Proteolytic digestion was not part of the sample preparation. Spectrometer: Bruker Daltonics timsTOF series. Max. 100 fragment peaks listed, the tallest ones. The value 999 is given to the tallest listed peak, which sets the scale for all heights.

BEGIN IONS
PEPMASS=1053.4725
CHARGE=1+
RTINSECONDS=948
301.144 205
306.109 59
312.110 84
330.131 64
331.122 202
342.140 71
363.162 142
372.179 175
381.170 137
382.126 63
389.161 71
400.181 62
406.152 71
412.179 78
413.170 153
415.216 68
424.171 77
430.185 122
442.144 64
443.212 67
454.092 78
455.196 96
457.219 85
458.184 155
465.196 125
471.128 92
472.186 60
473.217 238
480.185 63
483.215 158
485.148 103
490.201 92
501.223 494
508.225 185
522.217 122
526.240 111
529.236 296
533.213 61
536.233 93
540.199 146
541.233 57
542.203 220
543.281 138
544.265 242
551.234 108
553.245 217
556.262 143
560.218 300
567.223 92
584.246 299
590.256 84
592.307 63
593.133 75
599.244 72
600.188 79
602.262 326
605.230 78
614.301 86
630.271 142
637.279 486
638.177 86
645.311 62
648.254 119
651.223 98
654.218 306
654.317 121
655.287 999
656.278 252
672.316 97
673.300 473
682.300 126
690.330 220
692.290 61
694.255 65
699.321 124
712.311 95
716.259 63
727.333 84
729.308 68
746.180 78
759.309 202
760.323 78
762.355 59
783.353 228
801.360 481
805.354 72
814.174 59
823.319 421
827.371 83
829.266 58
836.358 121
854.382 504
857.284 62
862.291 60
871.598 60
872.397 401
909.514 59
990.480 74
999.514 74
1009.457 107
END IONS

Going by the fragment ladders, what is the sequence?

Precursor neutral mass is 1052.465 Da (m/z 1053.4725, charge state 1+).

For the b series, read from the N-terminus and start from a proton (1.007):
b ion 372.179: +371.172 = an unassigned stretch
b ion 501.223: +129.044 = E
b ion 602.262: +101.039 = T
b ion 673.300: +71.038 = A
b ion 801.360: +128.060 = Q
b ion 872.397: +71.037 = A
Difference between MH+ less water and the last b ion: 163.06 = Y

Partial sequence: [371.172 Da]ETAQAY.

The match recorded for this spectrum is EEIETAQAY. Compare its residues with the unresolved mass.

EEI weighs 371.169, for the gap of 371.172.
Its calculated mass is 1052.466 Da, and the precursor gives 1052.465.

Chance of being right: 99%
Peaks accounted for: int. TAQ 301.144, y3-H2O 363.162, b3 372.179, y3 381.170, int. IETA 415.216, int. ETAQ 430.185, a4 473.217, b4-H2O 483.215, b4 501.223, y5-NH3 536.233, b5-H2O 584.246, b5 602.262, a6 645.311, b6-H2O 655.287, b6 673.300, y6 682.300, b7-H2O 783.353, b7 801.360, b8-H2O 854.382, b8 872.397